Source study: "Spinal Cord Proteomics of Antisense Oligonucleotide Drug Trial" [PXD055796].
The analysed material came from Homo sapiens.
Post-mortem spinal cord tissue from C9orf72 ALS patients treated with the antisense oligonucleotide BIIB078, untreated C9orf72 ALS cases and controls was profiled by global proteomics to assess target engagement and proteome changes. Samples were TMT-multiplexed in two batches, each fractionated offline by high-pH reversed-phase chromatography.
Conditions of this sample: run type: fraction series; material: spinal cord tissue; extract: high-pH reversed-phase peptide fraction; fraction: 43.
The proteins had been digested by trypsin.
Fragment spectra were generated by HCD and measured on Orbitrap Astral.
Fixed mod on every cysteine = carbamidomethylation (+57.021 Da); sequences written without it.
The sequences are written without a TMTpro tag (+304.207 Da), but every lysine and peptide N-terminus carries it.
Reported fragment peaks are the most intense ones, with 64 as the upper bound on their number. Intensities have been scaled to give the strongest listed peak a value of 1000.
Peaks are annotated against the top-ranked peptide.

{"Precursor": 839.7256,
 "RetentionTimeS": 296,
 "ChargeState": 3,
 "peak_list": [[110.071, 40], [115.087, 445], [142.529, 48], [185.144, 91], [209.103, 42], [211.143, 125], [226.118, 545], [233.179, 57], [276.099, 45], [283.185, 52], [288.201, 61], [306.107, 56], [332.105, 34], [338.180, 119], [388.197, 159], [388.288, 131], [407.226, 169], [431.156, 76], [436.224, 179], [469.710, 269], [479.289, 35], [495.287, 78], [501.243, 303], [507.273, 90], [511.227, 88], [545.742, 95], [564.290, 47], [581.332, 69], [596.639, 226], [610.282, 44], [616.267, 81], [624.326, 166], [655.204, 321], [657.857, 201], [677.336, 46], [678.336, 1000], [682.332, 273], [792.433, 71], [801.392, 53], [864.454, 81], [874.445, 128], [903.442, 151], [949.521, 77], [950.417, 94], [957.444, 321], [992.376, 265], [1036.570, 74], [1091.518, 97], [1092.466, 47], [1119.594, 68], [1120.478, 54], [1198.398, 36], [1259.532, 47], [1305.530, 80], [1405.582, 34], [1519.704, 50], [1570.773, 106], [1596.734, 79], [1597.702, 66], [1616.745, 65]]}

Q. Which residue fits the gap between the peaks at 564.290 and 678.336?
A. The step is 114.046; asparagine (N) has residue mass 114.043 and matches it.

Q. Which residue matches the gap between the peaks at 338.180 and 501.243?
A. The step is 163.063; tyrosine (Y) has residue mass 163.063 and matches it.

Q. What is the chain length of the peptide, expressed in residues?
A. Number of residues: 19.

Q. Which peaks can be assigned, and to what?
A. 678.336 [b(4)], 501.243 [y(3)], 992.376 [y(7)], 903.442 [b(6)], 338.180 [y(2)], 507.273 [b(2)], 616.267 [y(4)], 1305.530 [y(10)], 1596.734 [y(13)-18], 495.287 [internal PLVNA], 1597.702 [y(13)-17], 564.290 [b(3)], 332.105 [internal TDD]

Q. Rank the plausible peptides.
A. DSGNPQPLVNAQCTDDYYR [0.99]

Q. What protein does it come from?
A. Transient receptor potential cation channel subfamily V member 2 (TRPV2, Q9Y5S1), residues 144 to 162.

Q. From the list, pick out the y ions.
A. y2, y3, y4, y7 and y10.